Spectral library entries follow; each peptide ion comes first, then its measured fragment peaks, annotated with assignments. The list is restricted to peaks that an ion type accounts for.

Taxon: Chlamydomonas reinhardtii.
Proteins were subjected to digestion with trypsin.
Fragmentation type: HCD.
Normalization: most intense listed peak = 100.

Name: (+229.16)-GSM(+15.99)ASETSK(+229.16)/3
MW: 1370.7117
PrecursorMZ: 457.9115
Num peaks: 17
230.169 72 cleaved tag
287.190 11 b1+
346.228 15 a2+
356.212 44 b2-H2O+
374.222 81 b2+
376.274 90 y1+
463.306 100 y2+
521.257 92 b3+
528.297 32 b4-CH4SO+
564.300 23 a4+
564.353 64 y3+
592.294 39 b4+
615.326 15 b5-CH4SO+
661.316 8 b5-H2O+
675.385 22 y4-H2O+
679.326 11 b5+
693.396 24 y4+
Chance of being right: 0.99

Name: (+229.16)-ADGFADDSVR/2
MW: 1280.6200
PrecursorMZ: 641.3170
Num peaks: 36
112.087 9 R-NH3 immonium
120.081 10 F immonium
158.092 22 y1-NH3+
159.113 9 int(SV-CO)
175.119 94 y1+
187.071 5 int(AD)
187.107 9 int(SV)
230.170 78 cleaved tag
231.061 3 int(DD)
257.160 9 y2-NH3+
273.212 16 a1+
274.186 7 y2+
301.206 19 b1+
302.098 3 int(ADD)
343.208 3 y3-H2O+
344.192 3 y3-NH3+
361.218 100 y3+
416.233 59 b2+
459.219 6 y4-NH3+
473.255 18 b3+
476.245 67 y4+
591.273 6 y5+
592.328 17 a4+
620.323 37 b4+
632.309 8 precursor-H2O++
662.308 5 y6+
663.365 4 a5+
691.359 21 b5+
806.387 48 b6+
809.379 3 y7+
866.398 79 y8+
921.414 64 b7+
980.454 6 a8+
981.429 13 y9+
990.435 14 b8-H2O+
1008.446 25 b8+
Chance of being right: 0.99